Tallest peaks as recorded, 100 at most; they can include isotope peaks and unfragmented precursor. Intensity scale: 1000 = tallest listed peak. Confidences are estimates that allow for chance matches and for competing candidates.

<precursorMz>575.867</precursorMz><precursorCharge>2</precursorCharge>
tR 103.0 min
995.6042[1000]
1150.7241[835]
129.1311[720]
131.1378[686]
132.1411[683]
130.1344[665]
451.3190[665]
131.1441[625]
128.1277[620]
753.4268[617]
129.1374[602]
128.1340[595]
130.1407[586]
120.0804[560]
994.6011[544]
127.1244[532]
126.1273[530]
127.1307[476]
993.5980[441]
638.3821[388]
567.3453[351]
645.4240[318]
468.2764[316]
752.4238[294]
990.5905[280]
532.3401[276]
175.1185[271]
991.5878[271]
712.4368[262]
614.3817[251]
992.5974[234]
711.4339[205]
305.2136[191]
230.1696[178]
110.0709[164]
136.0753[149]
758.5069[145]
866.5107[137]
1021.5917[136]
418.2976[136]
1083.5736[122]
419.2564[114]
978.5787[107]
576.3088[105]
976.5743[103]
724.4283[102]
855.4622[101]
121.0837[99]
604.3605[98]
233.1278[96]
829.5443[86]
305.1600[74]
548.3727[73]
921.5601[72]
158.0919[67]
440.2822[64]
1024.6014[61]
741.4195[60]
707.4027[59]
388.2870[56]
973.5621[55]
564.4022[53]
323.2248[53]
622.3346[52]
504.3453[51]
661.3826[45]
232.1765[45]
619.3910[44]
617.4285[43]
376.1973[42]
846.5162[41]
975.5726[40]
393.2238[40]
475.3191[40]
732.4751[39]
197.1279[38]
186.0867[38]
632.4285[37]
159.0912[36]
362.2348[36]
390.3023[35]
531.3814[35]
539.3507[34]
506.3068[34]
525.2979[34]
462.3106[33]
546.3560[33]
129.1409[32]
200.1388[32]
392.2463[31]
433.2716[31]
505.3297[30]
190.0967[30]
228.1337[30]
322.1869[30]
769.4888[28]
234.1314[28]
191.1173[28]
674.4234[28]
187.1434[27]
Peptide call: (tmtpro)-NLLLAFR - 0.99
Formula: C48[13C]7H92N12[15N]2O12
Calculated mass: 1149.7195 Da
Backbone bonds with an ion: 6 of 6
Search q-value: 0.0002
Source protein: MMS19 nucleotide excision repair protein homolog (Mms19, Q9D071)
Protein's organism: Mus musculus
Stretches of unproven order: none
Annotation:
immonium F: 120.08
immonium F 13C: 121.08
reporter: 126.13
reporter: 127.12
reporter: 127.13
reporter: 128.13
reporter: 128.13
reporter: 129.13
reporter: 129.14
reporter: 129.14
reporter: 130.13
reporter: 130.14
reporter: 131.14
reporter: 131.14
reporter: 132.14
y1-NH3: 158.09
y1: 175.12
y2-NH3: 305.16
intact tag: 305.21
y2: 322.19
y3-NH3: 376.20
y3: 393.22
b1: 419.26
a2: 504.35
y4: 506.31
b2: 532.34
a3: 617.43
y5: 619.39
b3: 645.42
y6: 732.48
b4: 758.51
b5: 829.54
precursor: 1150.72

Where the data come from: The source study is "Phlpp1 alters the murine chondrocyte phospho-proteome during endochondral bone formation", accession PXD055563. Origin (species): Mus musculus. Conditions of this sample: material: chondrocytes; extract: total protein (unenriched); fraction: 12. The digestion used trypsin. The instrument was Orbitrap Fusion Lumos.